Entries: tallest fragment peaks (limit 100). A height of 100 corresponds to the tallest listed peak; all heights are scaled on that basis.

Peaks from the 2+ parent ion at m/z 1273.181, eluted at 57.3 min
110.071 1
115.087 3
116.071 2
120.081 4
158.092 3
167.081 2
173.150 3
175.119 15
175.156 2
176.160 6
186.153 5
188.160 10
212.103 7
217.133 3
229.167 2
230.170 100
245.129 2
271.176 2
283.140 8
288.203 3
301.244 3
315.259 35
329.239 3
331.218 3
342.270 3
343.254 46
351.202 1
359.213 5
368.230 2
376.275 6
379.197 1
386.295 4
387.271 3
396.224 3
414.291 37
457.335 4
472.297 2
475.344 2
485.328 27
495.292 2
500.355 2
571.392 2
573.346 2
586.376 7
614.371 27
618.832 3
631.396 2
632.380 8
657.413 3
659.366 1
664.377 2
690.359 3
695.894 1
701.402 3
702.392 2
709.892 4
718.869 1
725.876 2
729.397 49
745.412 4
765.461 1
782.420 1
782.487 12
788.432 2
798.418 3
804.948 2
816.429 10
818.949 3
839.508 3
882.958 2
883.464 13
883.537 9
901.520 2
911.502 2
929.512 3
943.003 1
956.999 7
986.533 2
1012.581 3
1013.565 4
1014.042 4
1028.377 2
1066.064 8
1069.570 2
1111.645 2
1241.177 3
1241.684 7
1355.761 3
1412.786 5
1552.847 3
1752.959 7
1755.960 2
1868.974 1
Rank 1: [TMT6plex]-IAAEN[Deamidated]SIGM[Oxidation]GPFVETPNALVIR (0.99)
Mods: a TMT 6/10/11-plex tag on the N-terminus, deamidation on N5 and oxidation on M9
Elemental formula: C110[13C]4H186N27[15N]O35S
Monoisotopic mass: 2544.3461 Da
Taxon: Mus musculus
Precursor neutral mass: 2544.347 Da
Order not shown by the fragments: P11-F12, P16-N17
Peak labels: y1 175.12, y2 288.20, y3 387.27, y4 500.36, y5 571.39, y7 782.49, y8 883.54, y9 1012.58, y10 1111.65, y12 1355.76, y13 1412.79, b1 343.25, b2 414.29, b3 485.33, b4 614.37, b5 729.40, b6 816.43, b7 929.51, b8 986.53, y1-NH3 158.09, y2-NH3 271.18, y7-NH3 765.46, y11-NH3 1241.68, y15-CH4SO 1552.85, y17-CH4SO 1752.96, b6-H2O 798.42, b7-H2O 911.50, b9-CH4SO 1069.57, a1 315.26, a2 386.30, a3 457.34, a4 586.38, a5 701.40, a6 788.43, a7 901.52, p-CH4SO²⁺ 1241.18, internal PN 212.10, internal PF-CO 217.13, internal PF 245.13, internal PNA 283.14, internal PNAL 396.22, internal PNALV 495.29, imm F 120.08, intact tag 230.17

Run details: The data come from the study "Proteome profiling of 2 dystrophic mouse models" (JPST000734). The sample material stems from Mus musculus. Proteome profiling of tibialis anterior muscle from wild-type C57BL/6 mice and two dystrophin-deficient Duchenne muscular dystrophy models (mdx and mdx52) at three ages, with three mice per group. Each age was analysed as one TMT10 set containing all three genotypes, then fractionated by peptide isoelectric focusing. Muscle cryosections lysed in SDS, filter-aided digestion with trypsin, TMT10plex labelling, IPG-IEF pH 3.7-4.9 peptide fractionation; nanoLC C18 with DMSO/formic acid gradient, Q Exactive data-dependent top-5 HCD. The digest was prepared with trypsin. Instrument = Q Exactive; fragmentation = HCD.